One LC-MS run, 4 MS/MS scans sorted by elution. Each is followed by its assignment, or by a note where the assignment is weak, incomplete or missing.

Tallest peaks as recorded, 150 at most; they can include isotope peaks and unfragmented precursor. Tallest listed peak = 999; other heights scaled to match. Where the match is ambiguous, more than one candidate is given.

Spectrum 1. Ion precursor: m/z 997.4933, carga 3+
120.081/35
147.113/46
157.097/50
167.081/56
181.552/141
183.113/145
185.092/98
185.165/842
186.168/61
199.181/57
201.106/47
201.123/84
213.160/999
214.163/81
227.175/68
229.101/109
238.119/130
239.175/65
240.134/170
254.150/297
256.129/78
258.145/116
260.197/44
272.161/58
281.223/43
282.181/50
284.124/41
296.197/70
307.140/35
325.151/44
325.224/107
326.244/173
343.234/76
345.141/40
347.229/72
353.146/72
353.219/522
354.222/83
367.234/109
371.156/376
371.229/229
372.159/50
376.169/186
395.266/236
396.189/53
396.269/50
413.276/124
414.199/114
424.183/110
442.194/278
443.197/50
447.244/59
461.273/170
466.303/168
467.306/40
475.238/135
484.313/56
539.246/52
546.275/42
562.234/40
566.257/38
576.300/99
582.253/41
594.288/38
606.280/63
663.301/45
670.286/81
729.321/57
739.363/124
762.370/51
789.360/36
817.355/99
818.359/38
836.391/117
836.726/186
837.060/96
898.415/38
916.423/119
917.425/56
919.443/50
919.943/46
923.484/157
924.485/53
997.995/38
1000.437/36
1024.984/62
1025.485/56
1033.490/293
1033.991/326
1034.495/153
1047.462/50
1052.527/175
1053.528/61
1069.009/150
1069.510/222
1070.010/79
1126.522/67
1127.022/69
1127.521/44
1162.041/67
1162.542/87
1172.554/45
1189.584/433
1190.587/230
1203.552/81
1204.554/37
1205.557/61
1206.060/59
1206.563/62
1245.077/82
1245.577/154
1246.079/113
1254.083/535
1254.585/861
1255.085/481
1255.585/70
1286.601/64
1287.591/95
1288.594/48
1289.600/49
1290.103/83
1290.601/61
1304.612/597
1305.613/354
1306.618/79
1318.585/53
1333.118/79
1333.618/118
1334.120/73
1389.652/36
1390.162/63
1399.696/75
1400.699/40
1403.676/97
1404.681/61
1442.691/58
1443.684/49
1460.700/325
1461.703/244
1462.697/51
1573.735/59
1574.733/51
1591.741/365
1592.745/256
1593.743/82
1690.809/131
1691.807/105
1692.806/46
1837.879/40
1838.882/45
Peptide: VIISAPSADAPMFVMGVNHEK[+57.0215]YDNSLK
Chance of being right: 55%
Other contenders: VIISAPSADAPMFVMGVNH[+57.0215]EKYDNSLK (10%); VIISAPSADAPMFVMGVNHE[+57.0215]KYDNSLK (5%); something unlisted (30%)
Too few site-determining ions to place the modification firmly.
Peak annotations for the first candidate: 120.081: imm. F; 147.113: y1; 157.097: internal GV; 167.081: internal PS-H2O; 183.113: internal IS-H2O; 185.092: internal PS; 185.165: a2; 186.168: a2+i; 199.181: internal II-CO; 201.106: internal PM-CO; 201.123: internal IS; 213.160: b2; 214.163: b2+i; 227.175: internal II; 229.101: internal PM; 238.119: internal SAP-H2O; 254.150: internal ISA-H2O; 256.129: internal SAP; 260.197: y2; 272.161: internal ISA; 284.124: internal DAP; 326.244: b3; 345.141: internal SADA; 347.229: y3; 371.156: internal PSAD; 372.159: internal PSAD+i; 376.169: internal PMF; 395.266: b4-H2O; 396.269: b4-H2O+i; 413.276: b4; 442.194: internal PSADA; 443.197: internal PSADA+i; 461.273: y4; 466.303: b5-H2O; 467.306: b5-H2O+i; 475.238: internal PMFV; 484.313: b5; 539.246: internal PSADAP; 576.300: y5; 606.280: internal PMFVM; 663.301: internal PMFVMG; 739.363: y6; 919.443: y15^2; 919.943: y15^2+i; 1024.984: b20-H2O^2; 1025.485: b20-H2O^2+i; 1033.490: y17^2; 1033.991: y17^2+i; 1034.495: y17^2+2i; 1069.009: y18^2; 1069.510: y18^2+i; 1070.010: y18^2+2i; 1126.522: y19^2; 1127.022: y19^2+i; 1127.521: y19^2+2i; 1162.041: y20^2; 1162.542: y20^2+i; 1172.554: y9-H2O; 1205.557: y21^2; 1206.060: y21^2+i; 1206.563: y21^2+2i; 1245.077: y22-H2O^2; 1245.577: y22-NH3^2; 1246.079: y22-NH3^2+i; 1254.083: y22^2; 1254.585: y22^2+i; 1255.085: y22^2+2i; 1255.585: y22^2+3i; 1286.601: y10-H2O; 1287.591: y10-NH3; 1288.594: y10-NH3+i; 1289.600: y23^2; 1290.103: y23^2+i; 1290.601: y23^2+2i; 1304.612: y10; 1305.613: y10+i; 1306.618: y10+2i; 1333.118: y24^2; 1333.618: y24^2+i; 1334.120: y24^2+2i; 1389.652: y25^2; 1390.162: y25^2+i; 1399.696: b14; 1400.699: b14+i; 1403.676: y11; 1404.681: y11+i; 1442.691: y12-H2O; 1443.684: y12-H2O+i; 1460.700: y12; 1461.703: y12+i; 1462.697: y12+2i; 1573.735: y13-H2O; 1574.733: y13-H2O+i; 1591.741: y13; 1592.745: y13+i; 1593.743: y13+2i; 1690.809: y14; 1691.807: y14+i; 1692.806: y14+2i; 1837.879: y15; 1838.882: y15+i

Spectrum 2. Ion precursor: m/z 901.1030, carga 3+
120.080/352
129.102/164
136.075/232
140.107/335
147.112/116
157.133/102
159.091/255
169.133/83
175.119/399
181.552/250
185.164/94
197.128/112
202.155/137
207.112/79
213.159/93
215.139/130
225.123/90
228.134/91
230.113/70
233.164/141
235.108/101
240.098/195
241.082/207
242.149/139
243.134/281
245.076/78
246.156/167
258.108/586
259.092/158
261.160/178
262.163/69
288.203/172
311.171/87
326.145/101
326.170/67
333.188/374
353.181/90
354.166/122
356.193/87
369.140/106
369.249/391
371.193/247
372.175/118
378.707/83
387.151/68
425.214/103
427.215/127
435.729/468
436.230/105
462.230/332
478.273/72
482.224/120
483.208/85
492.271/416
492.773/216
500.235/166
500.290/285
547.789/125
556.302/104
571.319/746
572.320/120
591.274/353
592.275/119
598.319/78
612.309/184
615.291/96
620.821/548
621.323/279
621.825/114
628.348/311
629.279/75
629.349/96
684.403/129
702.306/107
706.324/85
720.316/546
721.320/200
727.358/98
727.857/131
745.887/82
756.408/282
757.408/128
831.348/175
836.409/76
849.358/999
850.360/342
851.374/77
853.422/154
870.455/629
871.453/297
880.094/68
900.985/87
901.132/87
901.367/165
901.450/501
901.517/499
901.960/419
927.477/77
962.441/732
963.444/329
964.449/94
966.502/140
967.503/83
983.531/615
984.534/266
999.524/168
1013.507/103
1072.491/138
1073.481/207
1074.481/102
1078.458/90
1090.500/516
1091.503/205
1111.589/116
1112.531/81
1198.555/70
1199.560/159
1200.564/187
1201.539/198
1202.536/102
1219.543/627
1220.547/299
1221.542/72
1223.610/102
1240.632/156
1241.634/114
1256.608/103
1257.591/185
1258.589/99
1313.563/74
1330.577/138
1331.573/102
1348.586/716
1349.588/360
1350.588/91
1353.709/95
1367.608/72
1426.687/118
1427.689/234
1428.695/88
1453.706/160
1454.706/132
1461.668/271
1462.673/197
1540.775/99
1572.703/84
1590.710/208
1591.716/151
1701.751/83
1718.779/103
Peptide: [+56.0262]-KK[+56.0262]MQQNIQELEEQLEEEESAR
Chance of being right: 80%
Other contenders: K[+56.0262]K[+56.0262]MQQNIQELEEQLEEEESAR (5%)
Too few site-determining ions to place the modification firmly.
Source protein: Myosin-9 (MYH9, P35579)
Peak annotations for the first candidate: 157.133: a1; 175.119: y1; 215.139: internal EL-CO; 225.123: internal EL-H2O; 228.134: internal NI; 230.113: internal QE-CO; 240.098: internal QE-H2O; 241.082: internal EE-H2O; 242.149: internal IQ; 243.134: internal EL; 246.156: y2; 258.108: internal QE; 259.092: internal EE; 333.188: y3; 353.181: internal IQE-H2O; 354.166: internal ELE-H2O; 356.193: internal QNI; 369.140: internal EEQ-H2O; 369.249: b2; 371.193: internal IQE; 372.175: internal ELE; 378.707: b5^2; 387.151: internal EEQ; 427.215: b6-NH3^2; 435.729: b6^2; 436.230: b6^2+i; 462.230: y4; 492.271: b7^2; 492.773: b7^2+i; 500.235: internal QELE; 500.290: b3; 547.789: b8-NH3^2; 556.302: b8^2; 591.274: y5; 592.275: y5+i; 612.309: b9-NH3^2; 620.821: b9^2; 621.323: b9^2+i; 621.825: b9^2+2i; 628.348: b4; 629.349: b4+i; 702.306: y6-H2O; 720.316: y6; 721.320: y6+i; 756.408: b5; 757.408: b5+i; 831.348: y7-H2O; 849.358: y7; 850.360: y7+i; 851.374: y14-NH3^2; 853.422: b6-NH3; 870.455: b6; 871.453: b6+i; 962.441: y8; 963.444: y8+i; 964.449: y8+2i; 966.502: b7-NH3; 967.503: b7-NH3+i; 983.531: b7; 984.534: b7+i; 1072.491: y9-H2O; 1073.481: y9-NH3; 1074.481: y9-NH3+i; 1090.500: y9; 1091.503: y9+i; 1111.589: b8; 1201.539: y10-H2O; 1202.536: y10-H2O+i; 1219.543: y10; 1220.547: y10+i; 1221.542: y10+2i; 1223.610: b9-NH3; 1240.632: b9; 1241.634: b9+i; 1330.577: y11-H2O; 1331.573: y11-H2O+i; 1348.586: y11; 1349.588: y11+i; 1350.588: y11+2i; 1353.709: b10; 1461.668: y12; 1462.673: y12+i; 1572.703: y13-H2O; 1590.710: y13; 1591.716: y13+i; 1701.751: y14-NH3; 1718.779: y14

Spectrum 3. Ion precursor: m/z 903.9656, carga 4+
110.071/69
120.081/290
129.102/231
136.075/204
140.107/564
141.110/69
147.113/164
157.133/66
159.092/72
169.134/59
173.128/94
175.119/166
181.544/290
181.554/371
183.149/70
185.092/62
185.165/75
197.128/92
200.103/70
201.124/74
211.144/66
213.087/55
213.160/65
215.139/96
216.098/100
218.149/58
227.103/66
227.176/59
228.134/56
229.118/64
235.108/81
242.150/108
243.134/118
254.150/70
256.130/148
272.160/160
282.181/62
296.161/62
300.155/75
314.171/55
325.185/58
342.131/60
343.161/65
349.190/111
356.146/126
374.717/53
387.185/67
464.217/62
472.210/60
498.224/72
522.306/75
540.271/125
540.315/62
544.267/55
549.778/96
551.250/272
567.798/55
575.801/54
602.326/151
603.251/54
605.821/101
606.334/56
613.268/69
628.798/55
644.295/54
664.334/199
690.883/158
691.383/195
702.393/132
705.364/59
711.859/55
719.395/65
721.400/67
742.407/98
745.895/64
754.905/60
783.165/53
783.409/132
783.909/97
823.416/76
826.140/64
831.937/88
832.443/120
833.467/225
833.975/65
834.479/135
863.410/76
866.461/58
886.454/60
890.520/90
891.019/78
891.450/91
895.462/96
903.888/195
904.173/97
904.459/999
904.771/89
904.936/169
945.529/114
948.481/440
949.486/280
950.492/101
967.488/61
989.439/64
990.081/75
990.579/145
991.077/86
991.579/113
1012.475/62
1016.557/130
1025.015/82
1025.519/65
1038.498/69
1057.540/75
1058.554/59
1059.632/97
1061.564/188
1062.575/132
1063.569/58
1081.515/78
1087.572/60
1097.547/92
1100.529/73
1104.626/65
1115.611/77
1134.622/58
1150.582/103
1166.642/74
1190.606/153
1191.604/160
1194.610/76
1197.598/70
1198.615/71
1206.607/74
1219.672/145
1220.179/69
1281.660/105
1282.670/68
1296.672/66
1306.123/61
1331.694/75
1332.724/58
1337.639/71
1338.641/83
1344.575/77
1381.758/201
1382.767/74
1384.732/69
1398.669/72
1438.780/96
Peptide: QSKPVTTPEEIAQVATISAN[+0.9840]GDK[+56.0262]EIGNIISDAMK
Chance of being right: 25%
Other contenders: QSKPVTTPEEIAQVATISANGDK[+56.0262]EIGNIISDAMK with an M+1 precursor (10%); something unlisted (65%)
The 1 Da shift has two readings: isotope or deamidation.
Peak annotations for the first candidate: 129.102: y1-H2O; 147.113: y1; 216.098: b2; 254.150: internal VAT-H2O; 272.160: internal VAT; 296.161: internal EIA-H2O; 300.155: internal TTP; 314.171: internal EIA; 349.190: y3; 356.146: internal PEE; 387.185: internal ISAN[+0.9840]; 464.217: y4; 522.306: b5-H2O; 540.271: b10-H2O^2; 540.315: b5; 551.250: y5; 605.821: b11^2; 664.334: y6; 705.364: b13^2; 742.407: b7; 745.895: b14-H2O^2; 754.905: b14^2; 831.937: b16-H2O^2; 832.443: b16-H2O^2+i; 948.481: y9; 949.486: y9+i; 950.492: y9+2i; 1061.564: y10; 1062.575: y10+i; 1063.569: y10+2i; 1097.547: b10; 1190.606: y11; 1191.604: y11+i; 1281.660: b12; 1282.670: b12+i

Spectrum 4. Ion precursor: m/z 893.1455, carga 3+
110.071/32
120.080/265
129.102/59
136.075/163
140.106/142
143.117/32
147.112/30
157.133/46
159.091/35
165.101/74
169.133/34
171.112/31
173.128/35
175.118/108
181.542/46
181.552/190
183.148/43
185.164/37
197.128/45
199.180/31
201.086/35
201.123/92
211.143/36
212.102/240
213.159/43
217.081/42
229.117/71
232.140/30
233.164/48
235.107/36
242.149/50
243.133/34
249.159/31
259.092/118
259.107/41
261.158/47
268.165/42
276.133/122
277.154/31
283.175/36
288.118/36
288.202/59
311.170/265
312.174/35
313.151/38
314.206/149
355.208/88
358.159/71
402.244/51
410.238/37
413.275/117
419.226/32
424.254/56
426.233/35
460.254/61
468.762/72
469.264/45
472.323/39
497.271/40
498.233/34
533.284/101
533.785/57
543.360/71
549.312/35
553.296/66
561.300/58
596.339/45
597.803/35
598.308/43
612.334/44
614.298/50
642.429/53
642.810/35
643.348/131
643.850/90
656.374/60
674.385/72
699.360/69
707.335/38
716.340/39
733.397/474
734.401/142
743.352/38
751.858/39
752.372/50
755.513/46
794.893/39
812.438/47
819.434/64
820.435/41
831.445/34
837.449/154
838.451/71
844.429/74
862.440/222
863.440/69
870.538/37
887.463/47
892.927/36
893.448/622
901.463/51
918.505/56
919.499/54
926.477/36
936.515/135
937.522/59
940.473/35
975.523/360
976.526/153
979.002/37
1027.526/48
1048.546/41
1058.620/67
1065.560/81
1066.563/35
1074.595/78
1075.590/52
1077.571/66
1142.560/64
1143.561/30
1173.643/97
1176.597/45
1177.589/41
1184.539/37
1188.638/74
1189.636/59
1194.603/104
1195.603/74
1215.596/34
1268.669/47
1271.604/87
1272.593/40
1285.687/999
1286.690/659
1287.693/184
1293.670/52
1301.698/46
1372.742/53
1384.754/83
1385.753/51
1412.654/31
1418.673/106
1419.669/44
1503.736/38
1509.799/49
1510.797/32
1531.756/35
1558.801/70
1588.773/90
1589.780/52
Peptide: FQK[+56.0262]TLYVEEVVPNVIEPSFGLGR
Chance of being right: 90%
Theoretical neutral mass: 2676.4163 Da
Bond coverage: 19 of 22
Source protein: Glycine--tRNA ligase (GARS1, P41250)
Peak annotations: 120.080: imm. F; 136.075: imm. Y; 143.117: internal GL-CO; 169.133: internal VP-CO; 171.112: internal GL; 175.118: y1; 185.164: internal VI-CO; 197.128: internal VP; 201.123: internal VE-CO; 212.102: internal PN; 213.159: internal VI; 229.117: internal VE; 232.140: y2; 235.107: internal SF; 243.133: internal IE; 249.159: internal LY-CO; 259.092: internal EE; 259.107: b2-NH3; 276.133: b2; 277.154: internal LY; 311.170: internal VPN; 312.174: internal VPN+i; 358.159: internal VEE; 402.244: y4; 410.238: internal VVPN; 419.226: b6^2; 424.254: internal PNVI; 460.254: b3; 468.762: b7^2; 469.264: b7^2+i; 533.284: b8^2; 533.785: b8^2+i; 549.312: y5; 553.296: internal PNVIE; 561.300: b4; 597.803: b9^2; 598.308: b9^2+i; 643.348: y12^2; 643.850: y12^2+i; 656.374: b5-H2O; 674.385: b5; 733.397: y7; 734.401: y7+i; 819.434: b6-H2O; 820.435: b6-H2O+i; 837.449: b6; 838.451: b6+i; 844.429: y8-H2O; 862.440: y8; 863.440: y8+i; 887.463: p-NH3^3; 918.505: b7-H2O; 936.515: b7; 937.522: b7+i; 975.523: y9; 976.526: y9+i; 1065.560: b8; 1066.563: b8+i; 1074.595: y10; 1075.590: y10+i; 1176.597: b9-H2O; 1188.638: y11; 1189.636: y11+i; 1194.603: b9; 1195.603: b9+i; 1268.669: y12-NH3; 1285.687: y12; 1286.690: y12+i; 1287.693: y12+2i; 1293.670: b10; 1384.754: y13; 1385.753: y13+i

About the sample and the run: The study's record names Escherichia coli and Homo sapiens. Experimental condition: strain: A549; material: cells; treatment: no fixation; dose: 1 mM labeling reagent; time: 30 min labeling; medium: Ham's F-12K with 10% FBS. Enzymatic digestion was performed using trypsin. Spectra from Orbitrap Eclipse, fragmentation method HCD.